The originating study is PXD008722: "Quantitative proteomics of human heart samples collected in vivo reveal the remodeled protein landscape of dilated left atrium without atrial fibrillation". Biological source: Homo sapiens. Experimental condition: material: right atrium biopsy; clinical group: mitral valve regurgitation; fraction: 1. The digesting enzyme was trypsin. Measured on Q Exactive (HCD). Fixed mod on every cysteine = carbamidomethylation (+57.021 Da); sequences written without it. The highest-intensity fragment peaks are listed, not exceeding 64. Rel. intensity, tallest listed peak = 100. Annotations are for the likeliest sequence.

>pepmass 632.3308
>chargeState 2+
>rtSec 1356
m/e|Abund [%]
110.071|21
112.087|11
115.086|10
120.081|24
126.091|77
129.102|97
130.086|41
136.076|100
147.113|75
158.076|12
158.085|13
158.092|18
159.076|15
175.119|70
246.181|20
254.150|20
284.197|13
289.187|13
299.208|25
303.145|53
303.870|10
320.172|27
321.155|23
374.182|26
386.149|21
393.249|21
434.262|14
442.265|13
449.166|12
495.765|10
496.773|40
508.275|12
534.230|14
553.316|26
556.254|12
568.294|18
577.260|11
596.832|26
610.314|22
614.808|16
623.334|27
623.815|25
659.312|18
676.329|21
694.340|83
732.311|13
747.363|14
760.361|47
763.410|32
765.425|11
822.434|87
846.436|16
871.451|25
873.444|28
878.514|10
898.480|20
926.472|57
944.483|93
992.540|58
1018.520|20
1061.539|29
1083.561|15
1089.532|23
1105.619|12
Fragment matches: 175.119 is y1, 659.312 is y5, 760.361 is y6, 873.444 is y7, 944.483 is y8, 320.172 is b2, 763.410 is b7, 926.472 is b8, 1089.532 is b9, 158.092 is y1-17, 321.155 is y2-17, 1083.561 is y9-17, 303.145 is b2-17, 374.182 is b3-17, 898.480 is a8, 1061.539 is a9, 623.815 is precursor-17^2, 112.087 is imm. R-17, 136.076 is imm. Y
ID: YRAITSAYYR [confident]
Molecular formula: C58H86N16O16
Monoisotopic mass: 1262.6408 Da
Bond coverage: 7 of 9
Precursor neutral mass: 1262.647 Da